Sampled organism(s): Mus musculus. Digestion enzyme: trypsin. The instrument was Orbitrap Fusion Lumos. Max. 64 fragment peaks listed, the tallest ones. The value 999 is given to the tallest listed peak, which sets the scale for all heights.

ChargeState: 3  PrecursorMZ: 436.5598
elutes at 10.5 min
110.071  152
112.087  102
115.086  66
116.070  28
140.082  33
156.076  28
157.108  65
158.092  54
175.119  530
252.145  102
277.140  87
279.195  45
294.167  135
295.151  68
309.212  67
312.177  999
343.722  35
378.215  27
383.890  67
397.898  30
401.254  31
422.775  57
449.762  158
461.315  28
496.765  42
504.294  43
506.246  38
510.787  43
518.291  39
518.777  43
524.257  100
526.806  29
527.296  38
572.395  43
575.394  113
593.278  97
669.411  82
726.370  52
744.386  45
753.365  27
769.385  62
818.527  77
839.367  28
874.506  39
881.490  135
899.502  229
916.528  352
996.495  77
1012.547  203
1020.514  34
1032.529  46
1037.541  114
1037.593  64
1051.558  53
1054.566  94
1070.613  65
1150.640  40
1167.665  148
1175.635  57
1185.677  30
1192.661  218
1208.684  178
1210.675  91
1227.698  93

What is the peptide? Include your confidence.
1) (+304.21)-RRS(+79.97)PDHR, probability 99%

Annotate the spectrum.
mz,ion
175.119,y1+
312.177,y2+
524.257,y4+
461.315,b1+
309.212,b2++
996.495,b5+
157.108,y1-H2O+
158.092,y1-NH3+
294.167,y2-H2O+
295.151,y2-NH3+
506.246,y4-H2O+
593.278,y5-H3PO4+
343.722,b3-H3PO4++
449.762,b5-H3PO4++
518.291,b6-H3PO4++
110.071,imm. H
112.087,imm. R-NH3